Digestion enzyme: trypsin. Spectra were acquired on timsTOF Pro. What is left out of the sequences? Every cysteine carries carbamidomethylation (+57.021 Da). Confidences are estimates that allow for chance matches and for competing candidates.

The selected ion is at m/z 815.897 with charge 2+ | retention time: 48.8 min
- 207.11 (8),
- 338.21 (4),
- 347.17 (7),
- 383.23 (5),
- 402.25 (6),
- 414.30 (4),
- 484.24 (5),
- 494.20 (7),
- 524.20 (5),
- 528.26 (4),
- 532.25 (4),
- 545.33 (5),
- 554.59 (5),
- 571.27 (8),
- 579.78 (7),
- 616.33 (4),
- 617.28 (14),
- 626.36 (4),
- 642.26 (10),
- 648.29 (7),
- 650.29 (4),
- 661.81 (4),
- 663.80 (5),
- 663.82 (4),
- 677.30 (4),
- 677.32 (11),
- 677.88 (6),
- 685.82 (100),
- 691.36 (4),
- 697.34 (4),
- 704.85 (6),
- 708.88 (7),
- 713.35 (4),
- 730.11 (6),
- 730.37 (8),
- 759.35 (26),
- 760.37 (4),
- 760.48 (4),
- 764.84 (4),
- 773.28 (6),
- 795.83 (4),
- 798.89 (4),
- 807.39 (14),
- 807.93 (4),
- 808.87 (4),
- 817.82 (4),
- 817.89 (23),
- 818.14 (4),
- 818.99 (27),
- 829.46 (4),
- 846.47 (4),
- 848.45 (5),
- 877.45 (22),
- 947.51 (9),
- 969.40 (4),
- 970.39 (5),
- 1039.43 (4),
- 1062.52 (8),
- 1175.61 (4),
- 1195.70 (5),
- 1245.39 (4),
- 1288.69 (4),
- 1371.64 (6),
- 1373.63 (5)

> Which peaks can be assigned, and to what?
y3 at 402.25 | y10-NH3 2+ at 571.27 | y10 2+ at 579.78 | y5 at 616.33 | b6 at 617.28 | y12-NH3 2+ at 677.32 | y12 2+ at 685.82 | y6-NH3 at 713.35 | y6 at 730.37 | y13 2+ at 759.35 | parent-NH3 2+ at 807.39 | y7 at 877.45

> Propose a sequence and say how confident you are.
- IFPDSGHFNVDNIR, probability 99%

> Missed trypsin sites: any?
The peptide contains none.

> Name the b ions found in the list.
b6.

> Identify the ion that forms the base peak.
Peak at m/z 685.82, assigned y12 2+: the last 12 residues (PDSGHFNVDNIR), charge 2+.

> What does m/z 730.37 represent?
m/z 730.37 is assigned as y6, that is, the last 6 residues (NVDNIR), charge 1+.